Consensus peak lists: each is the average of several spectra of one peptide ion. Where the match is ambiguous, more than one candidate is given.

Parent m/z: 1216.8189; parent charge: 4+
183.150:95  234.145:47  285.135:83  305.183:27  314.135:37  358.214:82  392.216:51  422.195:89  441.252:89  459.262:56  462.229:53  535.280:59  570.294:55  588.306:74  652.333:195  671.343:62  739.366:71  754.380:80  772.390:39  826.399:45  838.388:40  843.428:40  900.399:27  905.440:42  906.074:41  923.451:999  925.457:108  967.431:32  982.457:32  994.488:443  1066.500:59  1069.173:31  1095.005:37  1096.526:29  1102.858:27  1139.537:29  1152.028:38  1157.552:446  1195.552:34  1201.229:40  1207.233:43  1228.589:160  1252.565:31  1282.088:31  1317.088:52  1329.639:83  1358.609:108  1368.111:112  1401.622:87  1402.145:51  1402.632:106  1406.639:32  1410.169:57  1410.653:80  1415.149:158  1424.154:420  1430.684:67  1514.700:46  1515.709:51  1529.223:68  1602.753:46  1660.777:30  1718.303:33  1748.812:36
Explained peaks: 234.145 y2, 305.183 y3, 392.216 y4, 652.333 y6, 739.366 y7, 826.399 y8, 923.451 y9, 462.229 y9++, 994.488 y10, 1157.552 y11, 1228.589 y12, 1329.639 y13, 1430.684 y14, 1660.777 y16, 285.135 b2, 422.195 b3, 535.280 b4, 838.388 b7, 967.431 b8, 1066.500 b9, 1401.622 b12, 1514.700 b13, 1748.812 b15, 1095.005 b19++, 1152.028 b20++, 1195.552 b21++, 1252.565 b22++, 1317.088 b23++, 1424.154 b25++, 1529.223 b27++, 1602.753 b28++, 905.440 y9-H2O, 1139.537 y11-H2O, 1358.609 b24-H2O++, 1415.149 b25-H2O++, 358.214 PLF internal, 459.262 PLFT internal, 588.306 PLFTE internal, 1402.632 b12 13C, 1515.709 b13 13C
Peptide: FHHISTDEVYGDLPHPDEVNSNETLPLFTETTAYAPSSPYSASK [near certain]
PTMs: none; Calculated monoisotopic mass: 4863.2464 Da; Share of listed intensity explained: 79%; Bonds covered: 29 of 43

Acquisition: The sample analysed here came from Escherichia coli. Which fragmentation method? HCD.